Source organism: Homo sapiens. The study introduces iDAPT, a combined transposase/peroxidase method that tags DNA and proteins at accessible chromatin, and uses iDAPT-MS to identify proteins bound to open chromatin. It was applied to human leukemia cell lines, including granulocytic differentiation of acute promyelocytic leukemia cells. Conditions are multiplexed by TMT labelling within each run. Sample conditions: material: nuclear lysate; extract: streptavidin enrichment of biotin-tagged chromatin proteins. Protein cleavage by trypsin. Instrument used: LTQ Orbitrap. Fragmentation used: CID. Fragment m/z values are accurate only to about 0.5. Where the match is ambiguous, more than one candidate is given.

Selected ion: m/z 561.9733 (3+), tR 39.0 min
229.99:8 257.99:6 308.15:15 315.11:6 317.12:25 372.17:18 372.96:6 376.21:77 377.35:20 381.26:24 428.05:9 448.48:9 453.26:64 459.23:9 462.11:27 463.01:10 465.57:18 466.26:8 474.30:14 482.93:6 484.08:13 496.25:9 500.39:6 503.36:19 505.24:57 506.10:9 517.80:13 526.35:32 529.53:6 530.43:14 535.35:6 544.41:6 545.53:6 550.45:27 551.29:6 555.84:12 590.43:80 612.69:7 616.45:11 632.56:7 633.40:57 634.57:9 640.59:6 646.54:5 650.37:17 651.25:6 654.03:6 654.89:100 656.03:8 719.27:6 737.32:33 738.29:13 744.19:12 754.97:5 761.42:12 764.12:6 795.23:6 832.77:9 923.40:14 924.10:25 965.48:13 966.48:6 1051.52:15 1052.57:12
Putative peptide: (tmt)-SSVFSWQQEK(tmt) (confidence 99%)
Error: -3.1 ppm
Cleavages seen: 8 of 9
Stretches of unproven order: S2-V3
Labelled peaks:
229.99 8 unknown
257.99 6 unknown
308.15 15 unknown
315.11 6 unknown
317.12 25 b1
372.17 18 unknown
372.96 6 unknown
376.21 77 y1
377.35 20 y1 M+1
381.26 24 y4²⁺
428.05 9 unknown
448.48 9 unknown
453.26 64 b6-H2O²⁺
459.23 9 unknown
462.11 27 b6²⁺
463.01 10 unknown
465.57 18 unknown
466.26 8 unknown
474.30 14 y5²⁺
482.93 6 unknown
484.08 13 unknown
496.25 9 unknown
500.39 6 unknown
503.36 19 b3
505.24 57 y2
506.10 9 y2 M+1
517.80 13 y6²⁺
526.35 32 b7²⁺
529.53 6 unknown
530.43 14 unknown
535.35 6 unknown
544.41 6 unknown
545.53 6 unknown
550.45 27 unknown
551.29 6 unknown
555.84 12 unknown
590.43 80 b8²⁺
612.69 7 unknown
616.45 11 unknown
632.56 7 unknown
633.40 57 y3
634.57 9 y3 M+1
640.59 6 unknown
646.54 5 unknown
650.37 17 b4
651.25 6 b4 M+1
654.03 6 unknown
654.89 100 b9²⁺
656.03 8 unknown
719.27 6 b5-H2O
737.32 33 b5
738.29 13 b5 M+1
744.19 12 unknown
754.97 5 unknown
761.42 12 y4
764.12 6 unknown
795.23 6 unknown
832.77 9 unknown
923.40 14 b6
924.10 25 unknown
965.48 13 unknown
966.48 6 unknown
1051.52 15 b7
1052.57 12 b7 M+1